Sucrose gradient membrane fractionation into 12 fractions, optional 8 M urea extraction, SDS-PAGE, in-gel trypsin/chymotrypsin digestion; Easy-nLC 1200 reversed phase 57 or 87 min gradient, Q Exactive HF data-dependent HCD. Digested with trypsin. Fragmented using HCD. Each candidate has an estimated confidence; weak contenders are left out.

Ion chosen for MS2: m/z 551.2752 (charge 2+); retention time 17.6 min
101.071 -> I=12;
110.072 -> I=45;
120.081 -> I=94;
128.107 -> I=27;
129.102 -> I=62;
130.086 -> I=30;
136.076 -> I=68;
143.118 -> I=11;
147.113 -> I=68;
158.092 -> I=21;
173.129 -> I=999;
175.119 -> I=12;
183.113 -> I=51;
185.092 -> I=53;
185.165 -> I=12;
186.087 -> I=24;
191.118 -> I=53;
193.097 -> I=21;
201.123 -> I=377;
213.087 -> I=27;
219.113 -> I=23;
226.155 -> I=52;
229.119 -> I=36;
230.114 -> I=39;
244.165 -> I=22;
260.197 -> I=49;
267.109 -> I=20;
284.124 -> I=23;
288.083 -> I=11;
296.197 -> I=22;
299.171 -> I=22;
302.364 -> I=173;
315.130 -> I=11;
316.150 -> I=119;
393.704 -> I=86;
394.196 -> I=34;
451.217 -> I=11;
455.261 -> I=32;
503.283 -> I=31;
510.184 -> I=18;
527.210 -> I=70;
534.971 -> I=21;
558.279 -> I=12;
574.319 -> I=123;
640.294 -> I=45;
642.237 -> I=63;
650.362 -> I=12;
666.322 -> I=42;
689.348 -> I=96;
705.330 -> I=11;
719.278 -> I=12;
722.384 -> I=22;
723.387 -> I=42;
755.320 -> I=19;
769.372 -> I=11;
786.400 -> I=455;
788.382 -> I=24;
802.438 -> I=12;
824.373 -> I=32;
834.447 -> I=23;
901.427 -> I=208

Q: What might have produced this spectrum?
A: SLDPDANEIK (99%)

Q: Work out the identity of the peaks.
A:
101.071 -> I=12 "unassigned";
110.072 -> I=45 "unassigned";
120.081 -> I=94 "unassigned";
128.107 -> I=27 "unassigned";
129.102 -> I=62 "y1-H2O";
130.086 -> I=30 "y1-NH3";
136.076 -> I=68 "unassigned";
143.118 -> I=11 "unassigned";
147.113 -> I=68 "y1";
158.092 -> I=21 "int(AN-CO)";
173.129 -> I=999 "a2";
175.119 -> I=12 "unassigned";
183.113 -> I=51 "b2-H2O";
185.092 -> I=53 "int(DP-CO)";
185.165 -> I=12 "unassigned";
186.087 -> I=24 "int(AN)";
191.118 -> I=53 "unassigned";
193.097 -> I=21 "unassigned";
201.123 -> I=377 "b2";
213.087 -> I=27 "int(DP)";
219.113 -> I=23 "unassigned";
226.155 -> I=52 "unassigned";
229.119 -> I=36 "int(LD)";
230.114 -> I=39 "unassigned";
244.165 -> I=22 "unassigned";
260.197 -> I=49 "y2";
267.109 -> I=20 "unassigned";
284.124 -> I=23 "int(PDA)";
288.083 -> I=11 "unassigned";
296.197 -> I=22 "unassigned";
299.171 -> I=22 "unassigned";
302.364 -> I=173 "unassigned";
315.130 -> I=11 "int(ANE)";
316.150 -> I=119 "b3";
393.704 -> I=86 "y7++";
394.196 -> I=34 "unassigned";
451.217 -> I=11 "y8++";
455.261 -> I=32 "unassigned";
503.283 -> I=31 "y4";
510.184 -> I=18 "unassigned";
527.210 -> I=70 "int(PDANE)";
534.971 -> I=21 "unassigned";
558.279 -> I=12 "unassigned";
574.319 -> I=123 "y5";
640.294 -> I=45 "int(PDANEI)";
642.237 -> I=63 "unassigned";
650.362 -> I=12 "unassigned";
666.322 -> I=42 "unassigned";
689.348 -> I=96 "y6";
705.330 -> I=11 "unassigned";
719.278 -> I=12 "unassigned";
722.384 -> I=22 "unassigned";
723.387 -> I=42 "unassigned";
755.320 -> I=19 "unassigned";
769.372 -> I=11 "y7-NH3";
786.400 -> I=455 "y7";
788.382 -> I=24 "unassigned";
802.438 -> I=12 "unassigned";
824.373 -> I=32 "unassigned";
834.447 -> I=23 "unassigned";
901.427 -> I=208 "y8"

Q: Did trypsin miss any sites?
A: No missed sites.

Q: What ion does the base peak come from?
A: The signal at m/z 173.129 corresponds to a2, namely the first 2 residues (SL), charge 1+, minus CO.